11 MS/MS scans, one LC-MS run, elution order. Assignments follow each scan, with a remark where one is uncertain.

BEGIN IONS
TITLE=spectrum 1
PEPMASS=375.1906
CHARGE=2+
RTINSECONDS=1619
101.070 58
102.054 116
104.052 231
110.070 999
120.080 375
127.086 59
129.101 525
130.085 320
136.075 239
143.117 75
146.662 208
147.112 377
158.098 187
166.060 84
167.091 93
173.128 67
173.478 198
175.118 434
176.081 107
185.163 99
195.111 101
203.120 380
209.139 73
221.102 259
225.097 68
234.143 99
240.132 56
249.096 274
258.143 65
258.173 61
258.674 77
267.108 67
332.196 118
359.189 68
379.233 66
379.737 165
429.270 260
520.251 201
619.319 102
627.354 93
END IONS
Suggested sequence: no reliable match

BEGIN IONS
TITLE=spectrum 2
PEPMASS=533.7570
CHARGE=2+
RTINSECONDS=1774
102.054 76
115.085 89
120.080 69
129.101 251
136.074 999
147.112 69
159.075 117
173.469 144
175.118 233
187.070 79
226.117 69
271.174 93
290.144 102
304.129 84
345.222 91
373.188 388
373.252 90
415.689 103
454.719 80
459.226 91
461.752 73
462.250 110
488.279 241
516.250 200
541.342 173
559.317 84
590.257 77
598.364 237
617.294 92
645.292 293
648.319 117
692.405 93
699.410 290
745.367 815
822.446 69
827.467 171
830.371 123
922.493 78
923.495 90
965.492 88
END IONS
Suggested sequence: ASYPDGETVK
Posterior probability: 75%
Peak labels:
102.054 → immonium E
129.101 → y1-H2O
136.074 → immonium Y
147.112 → y1
159.075 → b2
304.129 → b3-H2O
373.188 → y7^2+
454.719 → y8^2+
648.319 → y6
745.367 → y7

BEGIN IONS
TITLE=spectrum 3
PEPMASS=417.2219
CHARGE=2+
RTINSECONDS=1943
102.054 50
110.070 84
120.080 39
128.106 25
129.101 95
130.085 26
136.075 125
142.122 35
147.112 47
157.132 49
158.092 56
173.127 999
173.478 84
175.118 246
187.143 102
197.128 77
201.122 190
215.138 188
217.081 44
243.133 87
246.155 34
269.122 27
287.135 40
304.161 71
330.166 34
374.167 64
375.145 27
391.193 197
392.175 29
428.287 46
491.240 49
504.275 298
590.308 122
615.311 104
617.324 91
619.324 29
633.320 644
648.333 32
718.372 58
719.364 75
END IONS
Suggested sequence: SLEISER
Posterior probability: 90%
Peak labels:
102.054 → immonium E
158.092 → y1-NH3
173.127 → a2
175.118 → y1
201.122 → b2
215.138 → internal LE-CO
217.081 → internal SE
243.133 → internal LE
287.135 → y2-NH3
304.161 → y2
330.166 → b3
374.167 → y3-NH3
391.193 → y3
504.275 → y4
615.311 → y5-H2O
633.320 → y5

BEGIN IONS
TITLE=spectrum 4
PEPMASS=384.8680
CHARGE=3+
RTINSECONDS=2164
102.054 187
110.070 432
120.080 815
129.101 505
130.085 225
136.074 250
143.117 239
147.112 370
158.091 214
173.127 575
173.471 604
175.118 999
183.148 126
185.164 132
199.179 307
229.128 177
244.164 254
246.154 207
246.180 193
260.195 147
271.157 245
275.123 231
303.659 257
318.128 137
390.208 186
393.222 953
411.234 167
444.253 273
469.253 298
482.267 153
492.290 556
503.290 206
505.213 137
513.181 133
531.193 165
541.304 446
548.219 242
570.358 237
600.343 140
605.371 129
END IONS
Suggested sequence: no confident match

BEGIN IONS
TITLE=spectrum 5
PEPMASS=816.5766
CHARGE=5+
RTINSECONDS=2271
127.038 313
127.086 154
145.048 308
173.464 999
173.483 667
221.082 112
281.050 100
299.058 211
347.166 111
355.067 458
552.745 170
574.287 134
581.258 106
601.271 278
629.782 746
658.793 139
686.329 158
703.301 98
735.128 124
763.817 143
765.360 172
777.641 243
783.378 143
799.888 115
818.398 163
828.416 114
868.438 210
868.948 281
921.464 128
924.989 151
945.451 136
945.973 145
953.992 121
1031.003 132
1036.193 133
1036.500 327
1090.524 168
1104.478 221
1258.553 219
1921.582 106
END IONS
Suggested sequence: not identified

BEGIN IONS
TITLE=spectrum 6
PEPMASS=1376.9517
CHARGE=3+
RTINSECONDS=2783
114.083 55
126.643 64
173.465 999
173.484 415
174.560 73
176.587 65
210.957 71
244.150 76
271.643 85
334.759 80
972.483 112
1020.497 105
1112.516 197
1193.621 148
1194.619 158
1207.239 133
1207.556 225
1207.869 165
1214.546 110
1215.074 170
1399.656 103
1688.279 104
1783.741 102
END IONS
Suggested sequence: none found

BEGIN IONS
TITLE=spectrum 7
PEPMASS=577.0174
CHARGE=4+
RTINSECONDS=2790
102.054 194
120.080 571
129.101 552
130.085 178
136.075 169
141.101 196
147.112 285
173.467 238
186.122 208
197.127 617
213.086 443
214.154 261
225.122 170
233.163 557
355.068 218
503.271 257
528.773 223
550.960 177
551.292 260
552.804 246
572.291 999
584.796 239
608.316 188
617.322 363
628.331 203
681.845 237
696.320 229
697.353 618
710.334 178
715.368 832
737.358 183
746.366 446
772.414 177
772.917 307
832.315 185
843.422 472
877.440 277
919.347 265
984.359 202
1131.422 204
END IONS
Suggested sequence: no reliable match

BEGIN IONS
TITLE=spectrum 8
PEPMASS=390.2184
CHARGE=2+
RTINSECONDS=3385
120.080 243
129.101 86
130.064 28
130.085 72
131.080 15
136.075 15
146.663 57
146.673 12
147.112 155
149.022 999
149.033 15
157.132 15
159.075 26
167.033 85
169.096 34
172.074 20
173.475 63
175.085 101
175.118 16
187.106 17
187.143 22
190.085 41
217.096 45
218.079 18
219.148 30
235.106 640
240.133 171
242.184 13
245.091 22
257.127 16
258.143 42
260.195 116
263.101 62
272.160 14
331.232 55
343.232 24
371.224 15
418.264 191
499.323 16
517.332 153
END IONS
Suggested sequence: DFVSALK
Posterior probability: 90%
Peak labels:
120.080 → immonium F
129.101 → y1-H2O
130.085 → y1-NH3
131.080 → internal SA-CO
147.112 → y1
159.075 → internal SA
169.096 → internal VS-H2O
187.106 → internal VS
235.106 → a2
240.133 → internal VSA-H2O
242.184 → y2-H2O
245.091 → b2-H2O
258.143 → internal VSA
260.195 → y2
263.101 → b2
272.160 → internal SAL
331.232 → y3
371.224 → internal VSAL
418.264 → y4
499.323 → y5-H2O
517.332 → y5

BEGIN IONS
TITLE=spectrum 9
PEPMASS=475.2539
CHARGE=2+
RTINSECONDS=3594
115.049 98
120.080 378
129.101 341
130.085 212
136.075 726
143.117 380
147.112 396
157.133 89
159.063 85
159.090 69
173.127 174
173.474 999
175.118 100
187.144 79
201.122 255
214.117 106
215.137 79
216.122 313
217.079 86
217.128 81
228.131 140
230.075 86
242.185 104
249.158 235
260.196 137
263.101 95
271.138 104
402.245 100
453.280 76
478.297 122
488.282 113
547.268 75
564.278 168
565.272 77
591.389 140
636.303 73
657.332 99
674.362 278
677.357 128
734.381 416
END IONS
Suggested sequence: GGDELFAIK
Posterior probability: 95%
Peak labels:
115.049 → b2
120.080 → immonium F
129.101 → y1-H2O
130.085 → y1-NH3
147.112 → y1
230.075 → b3
242.185 → y2-H2O
260.196 → y2
478.297 → y4
591.389 → y5

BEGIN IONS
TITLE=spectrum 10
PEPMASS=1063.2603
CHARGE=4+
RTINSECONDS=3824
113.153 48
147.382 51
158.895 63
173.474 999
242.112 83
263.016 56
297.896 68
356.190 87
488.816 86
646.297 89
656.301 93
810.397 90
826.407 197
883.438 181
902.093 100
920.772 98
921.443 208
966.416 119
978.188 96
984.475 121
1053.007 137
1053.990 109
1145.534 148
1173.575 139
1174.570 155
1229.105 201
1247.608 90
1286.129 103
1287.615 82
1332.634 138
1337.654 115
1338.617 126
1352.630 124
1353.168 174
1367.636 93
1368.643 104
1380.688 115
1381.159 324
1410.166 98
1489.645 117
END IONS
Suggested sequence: unassigned

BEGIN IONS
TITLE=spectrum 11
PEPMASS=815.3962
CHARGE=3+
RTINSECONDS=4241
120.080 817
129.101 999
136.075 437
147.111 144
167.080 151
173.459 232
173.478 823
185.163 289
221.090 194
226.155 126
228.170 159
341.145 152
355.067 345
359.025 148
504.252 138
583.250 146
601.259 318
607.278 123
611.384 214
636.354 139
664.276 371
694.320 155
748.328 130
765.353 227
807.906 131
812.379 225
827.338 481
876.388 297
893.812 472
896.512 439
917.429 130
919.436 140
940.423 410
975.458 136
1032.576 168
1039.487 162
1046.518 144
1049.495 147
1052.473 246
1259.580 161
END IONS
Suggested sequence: YGVPKPGLEDSDFVLYC[+57.0215]QSGGR
Posterior probability: 90%
Peak labels:
120.080 → immonium F
136.075 → immonium Y
221.090 → b2
504.252 → y5
664.276 → y6
694.320 → b13-H2O^2+
827.338 → y7
940.423 → y8
1039.487 → y9

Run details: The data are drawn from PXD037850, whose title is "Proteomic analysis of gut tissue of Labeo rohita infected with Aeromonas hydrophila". Taxonomy: Labeo rohita. Proteomic comparison of intestine tissue of Labeo rohita (rohu) infected with Aeromonas hydrophila versus PBS-injected controls, sampled 48 hours after challenge. Label-free discovery proteomics on four pooled samples per group, with targeted SRM validation. Proteolytic enzyme: trypsin. Fragmentation was carried out by HCD, with Orbitrap Fusion as the instrument.